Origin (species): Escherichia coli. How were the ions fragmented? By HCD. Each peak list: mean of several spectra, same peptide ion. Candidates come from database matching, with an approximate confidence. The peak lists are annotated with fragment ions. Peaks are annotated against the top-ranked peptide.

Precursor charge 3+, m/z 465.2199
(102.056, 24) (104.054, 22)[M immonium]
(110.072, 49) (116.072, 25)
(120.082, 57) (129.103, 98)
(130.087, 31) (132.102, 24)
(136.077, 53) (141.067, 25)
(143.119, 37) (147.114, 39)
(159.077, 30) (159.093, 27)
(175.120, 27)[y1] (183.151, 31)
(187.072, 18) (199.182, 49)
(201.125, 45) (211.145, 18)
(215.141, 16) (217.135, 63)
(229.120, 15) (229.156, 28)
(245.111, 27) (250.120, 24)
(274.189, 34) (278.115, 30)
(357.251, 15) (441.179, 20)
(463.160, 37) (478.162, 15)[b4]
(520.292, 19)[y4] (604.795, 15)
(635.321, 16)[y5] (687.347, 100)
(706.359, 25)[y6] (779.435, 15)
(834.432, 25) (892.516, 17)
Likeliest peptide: SM[Oxidation]QDPIADMLTR
Estimated probability: 90%
Modified residues: oxidation on M2
Molecular formula: C56H96N16O21S2
Explained intensity: 10%
Protein: Small ribosomal subunit protein uS8 (rpsH, P0A7W7)
Protein positions: 2-13
Taxon: Escherichia coli
Residues whose order the peaks leave open: S1-D4, P5-I6, M9-T11